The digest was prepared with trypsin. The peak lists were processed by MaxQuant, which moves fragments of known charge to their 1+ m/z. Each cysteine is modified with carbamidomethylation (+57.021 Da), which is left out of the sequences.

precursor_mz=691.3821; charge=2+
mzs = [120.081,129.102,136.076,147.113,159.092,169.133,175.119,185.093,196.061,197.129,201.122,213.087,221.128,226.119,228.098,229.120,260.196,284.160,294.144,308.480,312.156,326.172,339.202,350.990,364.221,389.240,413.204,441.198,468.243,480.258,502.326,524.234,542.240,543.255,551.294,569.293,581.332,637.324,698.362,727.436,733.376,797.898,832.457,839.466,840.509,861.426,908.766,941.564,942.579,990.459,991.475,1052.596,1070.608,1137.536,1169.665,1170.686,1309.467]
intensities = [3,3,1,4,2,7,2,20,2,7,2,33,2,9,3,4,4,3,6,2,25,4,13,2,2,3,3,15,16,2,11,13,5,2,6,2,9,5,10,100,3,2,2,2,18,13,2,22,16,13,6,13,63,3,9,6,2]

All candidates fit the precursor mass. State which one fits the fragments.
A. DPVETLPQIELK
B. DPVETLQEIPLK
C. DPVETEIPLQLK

A

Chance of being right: 99%
Annotated peaks: y1-H2O at 129.10; y1 at 147.11; PV-CO internal at 169.13; a2 at 185.09; PV internal at 197.13; VE-CO internal at 201.12; b2 at 213.09; PQ internal at 226.12; VE internal at 229.12; y2 at 260.20; a3 at 284.16; b3-H2O at 294.14; b3 at 312.16; PVE internal at 326.17; LPQ internal at 339.20; y6++ at 364.22; y3 at 389.24; a4 at 413.20; b4 at 441.20; PQIE internal at 468.24; y4 at 502.33; b5-H2O at 524.23; b5 at 542.24; PQIEL internal at 581.33; b6-H2O at 637.32; y6 at 727.44; y7 at 840.51; y8 at 941.56; y9-H2O at 1052.60; y9 at 1070.61; y10 at 1169.67